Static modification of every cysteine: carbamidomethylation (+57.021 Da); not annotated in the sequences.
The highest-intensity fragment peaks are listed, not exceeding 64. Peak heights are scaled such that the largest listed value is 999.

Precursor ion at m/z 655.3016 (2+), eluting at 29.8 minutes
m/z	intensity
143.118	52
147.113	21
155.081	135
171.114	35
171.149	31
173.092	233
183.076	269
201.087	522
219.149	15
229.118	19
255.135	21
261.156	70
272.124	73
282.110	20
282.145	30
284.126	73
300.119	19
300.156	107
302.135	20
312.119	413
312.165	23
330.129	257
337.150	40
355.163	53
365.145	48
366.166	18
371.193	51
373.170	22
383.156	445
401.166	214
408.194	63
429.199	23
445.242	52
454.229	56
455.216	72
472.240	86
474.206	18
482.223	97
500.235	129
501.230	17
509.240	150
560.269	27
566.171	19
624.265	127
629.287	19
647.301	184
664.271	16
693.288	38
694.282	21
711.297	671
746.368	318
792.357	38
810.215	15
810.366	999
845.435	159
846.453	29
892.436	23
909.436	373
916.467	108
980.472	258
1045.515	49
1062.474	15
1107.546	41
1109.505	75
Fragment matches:
143.118: internal AV-CO
147.113: y(1)
171.114: internal AV
173.092: a(2)
183.076: b(2)-H2O
201.087: b(2)
261.156: y(2)
272.124: internal AEA
282.145: internal EAV-H2O
300.156: internal EAV
302.135: a(3)
312.119: b(3)-H2O
330.129: b(3)
371.193: internal AEAV
373.170: a(4)
383.156: b(4)-H2O
401.166: b(4)
408.194: y(3)
445.242: y(4)-CH4SO
455.216: y(8)²⁺
472.240: a(5)
482.223: b(5)-H2O
500.235: b(5)
509.240: y(4)
560.269: y(5)-CH4SO
624.265: y(5)
647.301: y(6)-CH4SO
693.288: y(6)-H2O
711.297: y(6)
746.368: y(7)-CH4SO
792.357: y(7)-H2O
810.366: y(7)
845.435: y(8)-CH4SO
909.436: y(8)
916.467: y(9)-CH4SO
980.472: y(9)
1045.515: y(10)-CH4SO
1109.505: y(10)
ID: EAEAVVSDTM[+15.9949]NK
Conf.: firm
Monoisotopic mass: 1308.5867 Da | Mass error: +1.5 ppm | Explained intensity: 89% | Cleavages seen: 10 of 11 | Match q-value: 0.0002

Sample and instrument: The study covers Ramazzottius varieornatus and Hypsibius exemplaris. Recorded for this sample: material: storage cells; treatment: starved 48 h. Enzymatic digestion was performed using trypsin. Instrument: Orbitrap Exploris 480, HCD.